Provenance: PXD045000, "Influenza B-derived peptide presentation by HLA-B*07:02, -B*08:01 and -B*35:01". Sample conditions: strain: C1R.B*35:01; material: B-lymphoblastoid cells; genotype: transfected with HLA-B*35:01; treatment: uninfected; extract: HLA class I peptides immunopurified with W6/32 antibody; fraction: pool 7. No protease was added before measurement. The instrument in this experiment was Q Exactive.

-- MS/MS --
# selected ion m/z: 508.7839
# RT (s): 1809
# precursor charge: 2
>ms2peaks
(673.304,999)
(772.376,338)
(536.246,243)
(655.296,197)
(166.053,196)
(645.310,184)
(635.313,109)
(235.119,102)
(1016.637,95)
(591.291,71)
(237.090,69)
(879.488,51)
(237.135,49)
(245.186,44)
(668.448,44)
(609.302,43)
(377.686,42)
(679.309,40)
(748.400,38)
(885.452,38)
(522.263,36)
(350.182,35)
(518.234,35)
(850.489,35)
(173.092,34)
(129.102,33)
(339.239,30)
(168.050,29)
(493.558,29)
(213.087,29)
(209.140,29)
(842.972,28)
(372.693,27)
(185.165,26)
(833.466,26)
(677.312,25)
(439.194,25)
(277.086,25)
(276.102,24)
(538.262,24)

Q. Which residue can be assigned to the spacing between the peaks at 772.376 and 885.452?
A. A residue mass of 113.084, that of leucine or isoleucine (L/I), matches the observed gap of 113.076.

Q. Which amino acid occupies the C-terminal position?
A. Leucine or isoleucine, written L/I.

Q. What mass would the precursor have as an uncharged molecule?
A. M = (m/z − 1.00728) × 2 = 1015.553 Da.

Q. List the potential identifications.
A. HPTEAHVLL
P(correct): 99%
Other contenders: none

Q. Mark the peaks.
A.
- 673.30: b6+
- 772.38: b7+
- 536.25: b5+
- 655.30: b6-H2O+
- 645.31: a6+
- 635.31: int. PTEAHV
- 235.12: b2+
- 879.49: y8+
- 237.14: int. HV
- 245.19: y2+
- 377.69: b7-H2O++
- 885.45: b8+
- 518.23: b5-H2O+
- 209.14: int. HV-CO
- 439.19: int. TEAH

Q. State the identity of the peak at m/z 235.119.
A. The ion b2+ gives the peak at m/z 235.119; it corresponds to the first 2 residues (HP), charge 1+.

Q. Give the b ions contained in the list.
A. b2, b5, b6, b7 and b8.